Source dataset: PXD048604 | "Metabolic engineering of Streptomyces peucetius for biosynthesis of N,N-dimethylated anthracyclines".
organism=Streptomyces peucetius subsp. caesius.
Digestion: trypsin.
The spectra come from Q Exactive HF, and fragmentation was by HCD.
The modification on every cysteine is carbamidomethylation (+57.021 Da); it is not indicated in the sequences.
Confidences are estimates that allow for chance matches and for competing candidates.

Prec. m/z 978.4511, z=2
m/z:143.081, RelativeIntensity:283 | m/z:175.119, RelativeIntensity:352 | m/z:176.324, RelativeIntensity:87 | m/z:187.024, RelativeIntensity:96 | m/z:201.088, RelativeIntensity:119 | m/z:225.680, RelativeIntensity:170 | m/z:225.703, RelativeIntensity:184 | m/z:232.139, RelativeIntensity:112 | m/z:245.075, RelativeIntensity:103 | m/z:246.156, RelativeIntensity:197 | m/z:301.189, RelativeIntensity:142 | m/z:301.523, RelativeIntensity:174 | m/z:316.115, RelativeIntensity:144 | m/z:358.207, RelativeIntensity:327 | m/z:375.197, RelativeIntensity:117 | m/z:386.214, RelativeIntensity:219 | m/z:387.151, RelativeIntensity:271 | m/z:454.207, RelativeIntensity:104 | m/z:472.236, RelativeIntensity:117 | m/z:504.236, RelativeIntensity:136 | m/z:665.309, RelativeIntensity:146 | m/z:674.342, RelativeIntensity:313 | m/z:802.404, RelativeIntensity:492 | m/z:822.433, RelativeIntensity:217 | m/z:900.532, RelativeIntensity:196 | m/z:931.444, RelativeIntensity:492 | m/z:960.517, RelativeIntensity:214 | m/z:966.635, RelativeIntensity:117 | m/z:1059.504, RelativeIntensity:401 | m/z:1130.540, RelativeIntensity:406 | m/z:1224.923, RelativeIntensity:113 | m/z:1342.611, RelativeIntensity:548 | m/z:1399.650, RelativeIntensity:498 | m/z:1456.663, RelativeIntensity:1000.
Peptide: AAEDLGGPDAQEGAGLEEAR
Posterior probability: 99%
Mods: none | Molecular formula: C79H126N24O34 | Theoretical neutral mass: 1954.8868 Da | Precursor mass error: +0.4 ppm | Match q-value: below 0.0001 | Precursor neutral mass: 1954.888 Da | Order taken from the database: E3-D4, P8-D9, G13-A14, G15-L16
Labelled peaks: y15 (1456.663), y13 (1342.611), y14 (1399.650), y8 (802.404), y9 (931.444), y11 (1130.540), y10 (1059.504), y1 (175.119), y6 (674.342), b2 (143.081), b4 (387.151), y2 (246.156), int. AED (316.115), y4 (504.236), int. AE (201.088), y3 (375.197), int. ED (245.075)